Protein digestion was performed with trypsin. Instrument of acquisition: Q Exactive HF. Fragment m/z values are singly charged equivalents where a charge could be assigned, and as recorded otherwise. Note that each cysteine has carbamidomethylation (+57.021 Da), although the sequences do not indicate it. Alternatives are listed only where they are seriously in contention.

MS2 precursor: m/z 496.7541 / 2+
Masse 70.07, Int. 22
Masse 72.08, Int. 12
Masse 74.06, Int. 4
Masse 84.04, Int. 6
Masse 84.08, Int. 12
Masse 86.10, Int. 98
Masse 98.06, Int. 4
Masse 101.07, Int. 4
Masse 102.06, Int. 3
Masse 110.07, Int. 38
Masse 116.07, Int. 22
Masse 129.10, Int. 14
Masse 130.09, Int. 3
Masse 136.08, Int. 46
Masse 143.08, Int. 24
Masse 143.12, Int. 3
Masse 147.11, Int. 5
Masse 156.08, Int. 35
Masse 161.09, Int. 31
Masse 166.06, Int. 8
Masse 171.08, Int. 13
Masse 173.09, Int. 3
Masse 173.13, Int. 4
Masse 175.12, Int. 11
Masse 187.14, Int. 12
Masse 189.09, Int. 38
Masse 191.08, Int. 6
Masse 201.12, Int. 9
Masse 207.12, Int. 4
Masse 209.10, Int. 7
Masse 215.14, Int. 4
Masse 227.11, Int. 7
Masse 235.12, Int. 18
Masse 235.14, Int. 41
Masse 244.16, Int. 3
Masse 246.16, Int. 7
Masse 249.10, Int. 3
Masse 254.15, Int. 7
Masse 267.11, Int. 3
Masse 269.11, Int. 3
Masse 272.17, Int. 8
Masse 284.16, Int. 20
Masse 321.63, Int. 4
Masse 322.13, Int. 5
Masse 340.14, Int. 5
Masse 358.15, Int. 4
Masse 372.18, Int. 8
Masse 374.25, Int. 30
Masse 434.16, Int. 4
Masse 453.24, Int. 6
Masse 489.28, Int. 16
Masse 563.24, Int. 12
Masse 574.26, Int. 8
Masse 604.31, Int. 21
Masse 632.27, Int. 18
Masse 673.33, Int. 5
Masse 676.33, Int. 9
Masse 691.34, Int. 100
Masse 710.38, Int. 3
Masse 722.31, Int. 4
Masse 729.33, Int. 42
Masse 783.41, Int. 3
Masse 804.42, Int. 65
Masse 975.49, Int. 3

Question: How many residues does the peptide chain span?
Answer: 9 amino acid residues.

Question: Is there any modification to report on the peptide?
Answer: None.

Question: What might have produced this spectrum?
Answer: STLSDDARK
Match probability: 0.99

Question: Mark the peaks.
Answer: 74.06 = imm(T) | 84.08 = imm(K-NH3) | 86.10 = imm(L/I) | 129.10 = y1-H2O | 130.09 = y1-NH3 | 147.11 = y1 | 161.09 = a2 | 171.08 = b2-H2O | 173.13 = internal-LS-CO | 187.14 = internal-TL-CO | 189.09 = b2 | 201.12 = internal-LS | 215.14 = internal-TL | 284.16 = b3-H2O | 374.25 = y3 | 453.24 = y8++ | 489.28 = y4 | 604.31 = y5 | 673.33 = y6-H2O | 691.34 = y6 | 804.42 = y7

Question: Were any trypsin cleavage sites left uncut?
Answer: 1 (after R8).